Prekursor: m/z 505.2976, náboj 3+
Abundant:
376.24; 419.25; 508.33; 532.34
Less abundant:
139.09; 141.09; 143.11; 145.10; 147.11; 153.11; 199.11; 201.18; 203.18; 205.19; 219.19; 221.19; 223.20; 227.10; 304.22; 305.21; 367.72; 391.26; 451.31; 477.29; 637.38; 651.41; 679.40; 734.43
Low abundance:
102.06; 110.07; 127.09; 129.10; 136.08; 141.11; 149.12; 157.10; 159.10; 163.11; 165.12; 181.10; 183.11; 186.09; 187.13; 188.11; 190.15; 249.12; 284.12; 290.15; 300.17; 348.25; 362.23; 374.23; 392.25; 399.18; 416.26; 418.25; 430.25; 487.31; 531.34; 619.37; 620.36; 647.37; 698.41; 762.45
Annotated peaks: 451.31 is y1, 508.33 is y2, 637.38 is y3, 734.43 is y4, 367.72 is y4(2+), 418.25 is y5(2+), 419.25 is b1, 532.34 is b2, 679.40 is b3, 619.37 is y3-18, 391.26 is a1, 651.41 is a3, 181.10 is int TP-18, 199.11 is int TP, 227.10 is int PE, 249.12 is int FT, 284.12 is int PEG, 102.06 is immonium E, 305.21 is intact tag
Putative peptide: [iTRAQ8plex]-NIFTPEGK[iTRAQ8plex]
Certainty: 0.99
Molecular formula: C55[13C]14H112N16[15N]2O19
Calculated mass: 1512.8762 Da
Precursor error: -3.4 ppm
Matched intensity: 55%
Cleavages seen: 7 of 7
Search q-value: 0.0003
Protein match: Mitochondrial carnitine/acylcarnitine carrier protein (SLC25A20, A0A452E3X4)
Position in protein: 195-202
Observed mass: 1512.871 Da
Order taken from the database: none

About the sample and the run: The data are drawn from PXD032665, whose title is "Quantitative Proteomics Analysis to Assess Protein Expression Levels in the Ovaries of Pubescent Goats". The biological material was derived from Capra hircus. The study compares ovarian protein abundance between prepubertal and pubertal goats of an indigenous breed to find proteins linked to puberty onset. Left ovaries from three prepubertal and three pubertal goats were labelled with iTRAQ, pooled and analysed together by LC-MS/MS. The proteins underwent trypsin digestion. These spectra were measured on Q Exactive HF.